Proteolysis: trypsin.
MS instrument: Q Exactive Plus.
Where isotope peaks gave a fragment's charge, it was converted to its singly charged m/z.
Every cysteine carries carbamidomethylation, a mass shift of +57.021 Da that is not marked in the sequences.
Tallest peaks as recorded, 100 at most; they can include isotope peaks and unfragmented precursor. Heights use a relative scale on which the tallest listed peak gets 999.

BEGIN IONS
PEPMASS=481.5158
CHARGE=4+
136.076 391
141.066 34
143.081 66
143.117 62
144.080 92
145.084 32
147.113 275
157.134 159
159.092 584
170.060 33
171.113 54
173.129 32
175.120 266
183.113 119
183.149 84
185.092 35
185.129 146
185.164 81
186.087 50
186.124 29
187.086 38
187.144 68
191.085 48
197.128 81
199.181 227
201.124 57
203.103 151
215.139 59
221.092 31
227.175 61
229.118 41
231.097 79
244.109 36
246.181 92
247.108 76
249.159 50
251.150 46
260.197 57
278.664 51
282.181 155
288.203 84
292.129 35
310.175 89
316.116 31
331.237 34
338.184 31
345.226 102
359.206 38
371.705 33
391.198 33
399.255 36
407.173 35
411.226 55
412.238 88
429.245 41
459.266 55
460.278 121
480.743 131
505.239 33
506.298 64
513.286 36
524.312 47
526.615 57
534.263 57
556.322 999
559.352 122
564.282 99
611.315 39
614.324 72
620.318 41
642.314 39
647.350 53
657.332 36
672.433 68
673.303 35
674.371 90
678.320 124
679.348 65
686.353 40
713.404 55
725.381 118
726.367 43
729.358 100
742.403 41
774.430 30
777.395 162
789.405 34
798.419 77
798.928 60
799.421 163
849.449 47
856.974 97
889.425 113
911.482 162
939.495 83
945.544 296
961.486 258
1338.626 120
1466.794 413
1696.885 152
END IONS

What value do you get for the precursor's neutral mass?
Computed: 1922.034 Da. Method: (m/z − 1.00728) × 4.

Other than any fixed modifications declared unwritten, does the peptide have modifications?
No reportable modification.

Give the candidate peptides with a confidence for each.
LLTEGEKIEHVDEALVK (almost certain, 99%)

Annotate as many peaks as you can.
147.113 y1; 246.181 y2; 559.352 y5; 674.371 y6; 1466.794 y13; 798.419 y14^2; 1696.885 y15; 227.175 b2; 725.381 y13-17^2; 789.405 y14-18^2; 199.181 a2; 798.928 y14^2 isotope

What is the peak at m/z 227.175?
The peak at m/z 227.175 is the ion b2, which here means the first 2 residues (LL), charge 1+.

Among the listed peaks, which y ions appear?
y1, y2, y5, y6, y13, y14 and y15.

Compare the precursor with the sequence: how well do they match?
The calculated m/z comes out at 481.5163, for an error of -1.0 ppm.

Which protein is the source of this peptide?
Fatty acid oxidation complex subunit alpha (fadJ_2, A0A144SBQ9), residues 509 to 525 (shared; other genes: 1).